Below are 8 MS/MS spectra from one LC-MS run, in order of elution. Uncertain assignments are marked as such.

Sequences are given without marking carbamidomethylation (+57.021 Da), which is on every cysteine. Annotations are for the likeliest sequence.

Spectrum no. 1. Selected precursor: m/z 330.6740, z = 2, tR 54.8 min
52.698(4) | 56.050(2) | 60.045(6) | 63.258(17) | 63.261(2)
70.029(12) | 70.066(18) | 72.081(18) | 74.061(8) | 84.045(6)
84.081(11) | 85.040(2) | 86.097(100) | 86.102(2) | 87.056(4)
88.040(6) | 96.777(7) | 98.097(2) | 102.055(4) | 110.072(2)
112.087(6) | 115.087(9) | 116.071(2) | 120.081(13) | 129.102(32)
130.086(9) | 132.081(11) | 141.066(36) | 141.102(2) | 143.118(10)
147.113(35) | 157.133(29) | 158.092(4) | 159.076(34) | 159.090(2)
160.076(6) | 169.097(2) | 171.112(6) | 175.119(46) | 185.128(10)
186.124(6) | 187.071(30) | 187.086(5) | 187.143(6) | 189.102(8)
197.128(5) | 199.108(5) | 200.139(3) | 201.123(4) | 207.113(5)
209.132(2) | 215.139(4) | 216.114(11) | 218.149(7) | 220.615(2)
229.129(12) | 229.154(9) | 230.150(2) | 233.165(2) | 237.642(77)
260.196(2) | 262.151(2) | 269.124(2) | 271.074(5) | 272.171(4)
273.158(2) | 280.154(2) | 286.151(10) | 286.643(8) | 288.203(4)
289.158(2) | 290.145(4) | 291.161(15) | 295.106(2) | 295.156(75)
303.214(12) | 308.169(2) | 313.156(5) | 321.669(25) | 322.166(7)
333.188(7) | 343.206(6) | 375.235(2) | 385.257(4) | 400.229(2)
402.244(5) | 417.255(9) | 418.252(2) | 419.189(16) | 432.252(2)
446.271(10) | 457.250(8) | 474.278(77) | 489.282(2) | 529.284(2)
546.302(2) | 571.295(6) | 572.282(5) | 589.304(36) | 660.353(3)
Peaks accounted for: nothing assigned
Likeliest peptide: unknown

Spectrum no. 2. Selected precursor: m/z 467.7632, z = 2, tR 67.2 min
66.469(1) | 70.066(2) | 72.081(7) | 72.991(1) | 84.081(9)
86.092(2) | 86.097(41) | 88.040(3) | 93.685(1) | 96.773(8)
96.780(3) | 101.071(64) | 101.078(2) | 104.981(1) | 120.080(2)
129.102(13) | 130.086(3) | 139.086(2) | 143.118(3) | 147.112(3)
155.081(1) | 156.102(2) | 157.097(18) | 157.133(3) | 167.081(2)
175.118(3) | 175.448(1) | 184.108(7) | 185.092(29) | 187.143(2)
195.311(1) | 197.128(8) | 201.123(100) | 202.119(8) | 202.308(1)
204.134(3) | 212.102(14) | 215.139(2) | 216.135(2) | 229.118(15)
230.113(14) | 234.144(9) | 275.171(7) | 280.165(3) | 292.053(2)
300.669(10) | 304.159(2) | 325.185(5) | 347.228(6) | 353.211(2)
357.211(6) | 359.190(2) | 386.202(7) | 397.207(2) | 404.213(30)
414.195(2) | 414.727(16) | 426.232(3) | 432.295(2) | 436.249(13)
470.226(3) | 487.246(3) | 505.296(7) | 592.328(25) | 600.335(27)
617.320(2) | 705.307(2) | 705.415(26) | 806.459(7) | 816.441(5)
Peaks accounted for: nothing assigned
Likeliest peptide: no confident match

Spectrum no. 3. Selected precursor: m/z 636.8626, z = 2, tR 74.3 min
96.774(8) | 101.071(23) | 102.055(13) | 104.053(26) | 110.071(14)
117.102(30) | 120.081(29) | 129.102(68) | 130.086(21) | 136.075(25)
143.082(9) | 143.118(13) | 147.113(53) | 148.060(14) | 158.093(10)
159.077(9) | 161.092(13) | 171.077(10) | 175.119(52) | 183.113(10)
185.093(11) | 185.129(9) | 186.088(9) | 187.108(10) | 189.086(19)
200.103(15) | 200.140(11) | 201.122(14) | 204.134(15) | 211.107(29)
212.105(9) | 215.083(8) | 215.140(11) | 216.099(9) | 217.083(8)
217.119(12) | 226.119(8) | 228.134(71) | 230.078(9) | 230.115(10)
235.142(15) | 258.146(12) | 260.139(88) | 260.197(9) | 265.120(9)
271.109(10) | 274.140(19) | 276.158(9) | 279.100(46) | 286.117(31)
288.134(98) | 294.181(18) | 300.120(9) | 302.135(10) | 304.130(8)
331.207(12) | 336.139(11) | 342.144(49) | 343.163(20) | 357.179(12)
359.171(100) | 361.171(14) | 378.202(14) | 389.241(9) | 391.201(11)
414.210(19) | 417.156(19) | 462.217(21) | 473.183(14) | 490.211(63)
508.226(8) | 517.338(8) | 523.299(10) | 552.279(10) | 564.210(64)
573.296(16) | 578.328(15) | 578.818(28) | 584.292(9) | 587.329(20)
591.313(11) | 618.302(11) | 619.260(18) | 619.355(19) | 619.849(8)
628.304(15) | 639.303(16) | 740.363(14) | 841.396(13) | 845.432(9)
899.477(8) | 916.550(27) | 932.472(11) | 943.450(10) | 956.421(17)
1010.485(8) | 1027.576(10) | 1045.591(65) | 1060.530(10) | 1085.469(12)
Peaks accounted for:
y_1 +K	147.113
y_2 +E	276.158
y_3 +L	389.241
y_4 +K	517.338
y_8	916.550
y_9 +E	1045.591
y_9^2	523.299
y_10^2 +Q	587.329
b_2 +VQ	228.134
b_3 +E	357.179
y_1-H2O	129.102
y_1-NH3	130.086
y_2-H2O	258.146
y_9-H2O	1027.576
y_10-H2O^2	578.328
y_10-NH3^2	578.818
b_2-NH3	211.107
a_2	200.140
imm(Q)	101.071
imm(E)	102.055
Likeliest peptide: VQEGQTLKLEK (very likely)
PTMs: none; Monoisotopic mass: 1271.7085 Da; Backbone bonds with an ion: 7 of 10

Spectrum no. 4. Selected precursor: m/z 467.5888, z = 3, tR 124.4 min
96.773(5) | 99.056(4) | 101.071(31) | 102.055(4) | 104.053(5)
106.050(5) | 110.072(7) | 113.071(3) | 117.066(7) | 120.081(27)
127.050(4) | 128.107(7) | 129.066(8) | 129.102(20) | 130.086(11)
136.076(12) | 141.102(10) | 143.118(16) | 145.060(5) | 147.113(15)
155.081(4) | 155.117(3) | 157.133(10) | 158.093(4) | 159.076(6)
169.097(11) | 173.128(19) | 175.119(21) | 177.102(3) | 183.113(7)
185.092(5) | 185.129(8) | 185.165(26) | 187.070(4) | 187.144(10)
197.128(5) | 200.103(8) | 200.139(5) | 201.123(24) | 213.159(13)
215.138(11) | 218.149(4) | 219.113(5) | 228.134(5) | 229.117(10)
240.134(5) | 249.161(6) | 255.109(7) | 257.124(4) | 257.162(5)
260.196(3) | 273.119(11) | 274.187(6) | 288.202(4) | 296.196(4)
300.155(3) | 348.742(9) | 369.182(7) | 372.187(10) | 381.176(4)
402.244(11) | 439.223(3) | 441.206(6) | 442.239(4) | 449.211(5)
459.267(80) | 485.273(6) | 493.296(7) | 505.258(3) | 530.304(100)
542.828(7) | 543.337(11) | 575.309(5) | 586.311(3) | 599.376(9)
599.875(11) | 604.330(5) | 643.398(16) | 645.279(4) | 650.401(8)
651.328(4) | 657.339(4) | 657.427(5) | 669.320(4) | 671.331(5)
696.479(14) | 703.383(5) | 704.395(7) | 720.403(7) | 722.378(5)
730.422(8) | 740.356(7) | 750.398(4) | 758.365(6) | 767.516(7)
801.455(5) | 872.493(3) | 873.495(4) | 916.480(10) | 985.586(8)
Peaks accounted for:
y_1 +R	175.119
y_3 +VQ	402.244
y_4 +Q	530.304
b_2 +SI	201.123
b_5 +HFC	645.279
b_6 +L	758.365
y_1-NH3	158.093
b_2-H2O	183.113
b_6-H2O	740.356
a_2	173.128
imm(Q)	101.071
imm(H)	110.072
imm(F)	120.081
Likeliest peptide: SIHFCLLQVQR (likely)

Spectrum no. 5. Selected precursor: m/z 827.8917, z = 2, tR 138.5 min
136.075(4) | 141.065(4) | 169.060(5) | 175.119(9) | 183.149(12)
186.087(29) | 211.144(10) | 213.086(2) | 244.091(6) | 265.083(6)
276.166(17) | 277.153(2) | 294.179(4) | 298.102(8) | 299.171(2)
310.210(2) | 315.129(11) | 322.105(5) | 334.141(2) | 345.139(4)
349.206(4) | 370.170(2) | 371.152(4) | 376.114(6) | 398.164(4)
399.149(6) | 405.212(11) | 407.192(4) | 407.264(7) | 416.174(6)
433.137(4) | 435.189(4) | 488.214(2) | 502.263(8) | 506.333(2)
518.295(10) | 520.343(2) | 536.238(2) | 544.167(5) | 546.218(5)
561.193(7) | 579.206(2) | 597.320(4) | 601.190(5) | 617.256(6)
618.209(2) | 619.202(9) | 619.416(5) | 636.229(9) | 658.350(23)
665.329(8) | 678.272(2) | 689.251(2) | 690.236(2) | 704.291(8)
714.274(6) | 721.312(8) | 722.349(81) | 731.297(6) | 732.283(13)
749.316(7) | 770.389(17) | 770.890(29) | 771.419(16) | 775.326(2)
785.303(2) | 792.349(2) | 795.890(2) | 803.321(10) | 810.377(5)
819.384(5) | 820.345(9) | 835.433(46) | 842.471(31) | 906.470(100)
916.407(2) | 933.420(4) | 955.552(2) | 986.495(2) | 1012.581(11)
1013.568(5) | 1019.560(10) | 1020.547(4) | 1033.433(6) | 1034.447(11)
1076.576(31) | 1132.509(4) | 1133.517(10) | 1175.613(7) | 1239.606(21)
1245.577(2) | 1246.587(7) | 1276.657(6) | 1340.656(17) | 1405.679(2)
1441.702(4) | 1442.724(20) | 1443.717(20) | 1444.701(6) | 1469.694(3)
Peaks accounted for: nothing assigned
Likeliest peptide: no reliable match

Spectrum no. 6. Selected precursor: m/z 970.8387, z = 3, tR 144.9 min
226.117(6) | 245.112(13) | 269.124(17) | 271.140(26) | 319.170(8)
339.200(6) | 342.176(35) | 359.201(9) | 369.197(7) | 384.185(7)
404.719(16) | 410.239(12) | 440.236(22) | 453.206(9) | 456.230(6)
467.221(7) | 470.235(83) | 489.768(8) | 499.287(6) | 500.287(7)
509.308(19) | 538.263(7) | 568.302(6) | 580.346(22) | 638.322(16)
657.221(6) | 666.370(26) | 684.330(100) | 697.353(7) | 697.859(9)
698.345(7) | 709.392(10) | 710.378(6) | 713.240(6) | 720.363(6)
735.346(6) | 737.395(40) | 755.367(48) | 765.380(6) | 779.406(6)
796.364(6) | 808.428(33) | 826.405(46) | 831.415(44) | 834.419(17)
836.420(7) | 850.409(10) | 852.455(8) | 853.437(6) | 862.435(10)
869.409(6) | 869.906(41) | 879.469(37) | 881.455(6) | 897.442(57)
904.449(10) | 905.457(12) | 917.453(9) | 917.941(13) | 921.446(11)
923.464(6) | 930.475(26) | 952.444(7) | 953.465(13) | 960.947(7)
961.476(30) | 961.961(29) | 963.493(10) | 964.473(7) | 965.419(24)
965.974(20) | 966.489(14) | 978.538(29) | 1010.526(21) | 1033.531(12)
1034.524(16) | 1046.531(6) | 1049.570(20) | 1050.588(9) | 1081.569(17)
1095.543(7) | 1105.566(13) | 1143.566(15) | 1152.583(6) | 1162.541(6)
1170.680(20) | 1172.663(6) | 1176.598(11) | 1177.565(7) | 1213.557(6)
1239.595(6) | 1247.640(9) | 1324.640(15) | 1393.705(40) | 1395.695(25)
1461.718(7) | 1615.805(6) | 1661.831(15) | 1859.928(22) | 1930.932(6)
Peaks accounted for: nothing assigned
Likeliest peptide: no reliable match

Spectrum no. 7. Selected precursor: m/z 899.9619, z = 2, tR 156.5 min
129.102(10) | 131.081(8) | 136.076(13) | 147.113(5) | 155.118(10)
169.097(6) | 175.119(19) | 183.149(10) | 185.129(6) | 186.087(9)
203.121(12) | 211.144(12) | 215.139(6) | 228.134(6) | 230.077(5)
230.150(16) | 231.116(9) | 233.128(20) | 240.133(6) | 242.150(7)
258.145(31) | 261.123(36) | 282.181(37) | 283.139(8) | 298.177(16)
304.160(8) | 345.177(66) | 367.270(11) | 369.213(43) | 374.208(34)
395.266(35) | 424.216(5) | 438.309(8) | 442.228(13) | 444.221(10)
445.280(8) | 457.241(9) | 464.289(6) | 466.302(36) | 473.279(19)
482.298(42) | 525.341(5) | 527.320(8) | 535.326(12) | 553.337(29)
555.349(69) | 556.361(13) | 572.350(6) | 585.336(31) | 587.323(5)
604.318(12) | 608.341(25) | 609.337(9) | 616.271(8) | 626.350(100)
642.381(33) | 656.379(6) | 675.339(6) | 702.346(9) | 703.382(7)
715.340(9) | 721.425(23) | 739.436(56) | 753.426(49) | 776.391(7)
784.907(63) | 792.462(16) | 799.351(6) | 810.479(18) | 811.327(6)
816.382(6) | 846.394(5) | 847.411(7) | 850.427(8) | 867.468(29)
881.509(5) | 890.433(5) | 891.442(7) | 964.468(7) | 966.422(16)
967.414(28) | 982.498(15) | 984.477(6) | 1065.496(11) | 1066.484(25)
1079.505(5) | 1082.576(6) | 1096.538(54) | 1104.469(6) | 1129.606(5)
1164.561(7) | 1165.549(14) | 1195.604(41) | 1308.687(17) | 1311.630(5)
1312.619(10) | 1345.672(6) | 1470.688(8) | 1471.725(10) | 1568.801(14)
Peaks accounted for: nothing assigned
Likeliest peptide: not identified

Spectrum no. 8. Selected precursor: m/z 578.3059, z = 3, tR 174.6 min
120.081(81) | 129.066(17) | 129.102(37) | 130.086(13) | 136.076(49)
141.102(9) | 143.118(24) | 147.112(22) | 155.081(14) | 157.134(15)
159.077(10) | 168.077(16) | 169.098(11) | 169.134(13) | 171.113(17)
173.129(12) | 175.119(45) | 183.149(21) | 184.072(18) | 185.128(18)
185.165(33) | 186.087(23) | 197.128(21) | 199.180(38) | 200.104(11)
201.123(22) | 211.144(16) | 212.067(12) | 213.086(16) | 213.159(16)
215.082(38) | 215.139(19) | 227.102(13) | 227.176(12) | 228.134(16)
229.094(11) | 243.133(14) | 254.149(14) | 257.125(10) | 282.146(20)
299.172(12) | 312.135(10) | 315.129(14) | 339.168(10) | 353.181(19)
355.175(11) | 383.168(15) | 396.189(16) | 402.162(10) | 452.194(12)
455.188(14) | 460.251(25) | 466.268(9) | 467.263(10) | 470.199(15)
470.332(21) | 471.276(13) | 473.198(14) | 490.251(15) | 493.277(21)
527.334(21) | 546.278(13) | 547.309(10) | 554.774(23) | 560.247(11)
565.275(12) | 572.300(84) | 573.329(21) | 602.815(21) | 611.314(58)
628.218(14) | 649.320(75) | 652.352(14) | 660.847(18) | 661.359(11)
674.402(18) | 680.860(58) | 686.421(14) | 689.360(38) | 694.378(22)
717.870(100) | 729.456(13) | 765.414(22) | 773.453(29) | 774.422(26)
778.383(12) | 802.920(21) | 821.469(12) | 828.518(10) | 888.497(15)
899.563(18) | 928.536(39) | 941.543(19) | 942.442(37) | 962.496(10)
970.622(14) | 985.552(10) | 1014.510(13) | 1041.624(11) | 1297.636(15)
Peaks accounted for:
y_1 +R	175.119
y_8^2	490.251
y_9^2 +E	554.774
y_10^2 +I	611.314
y_11^2 +V	660.847
y_12^2 +G	689.360
y_13^2 +G	717.870
y_15^2 +GL	802.920
b_2 +QG	186.087
b_3 +L	299.172
y_14-H2O^2	765.414
b_2-H2O	168.077
b_3-NH3	282.146
b_4-NH3	339.168
b_5-NH3	396.189
precursor-H2O^3	572.300
internal GLG	228.134
imm(Y)	136.076
Likeliest peptide: QGLGGVIEAYEEVGRR (near certain)
PTMs: none; Monoisotopic mass: 1731.8904 Da; Backbone bonds with an ion: 9 of 15

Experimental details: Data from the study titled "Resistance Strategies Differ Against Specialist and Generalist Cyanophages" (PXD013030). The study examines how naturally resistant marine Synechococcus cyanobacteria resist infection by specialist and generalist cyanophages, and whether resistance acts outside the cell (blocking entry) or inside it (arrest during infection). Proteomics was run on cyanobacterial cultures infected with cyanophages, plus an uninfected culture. Sample conditions: organism: Synechococcus; treatment: cyanophage infection. The protease here was trypsin. Spectra were acquired by HCD fragmentation; the instrument was Q Exactive.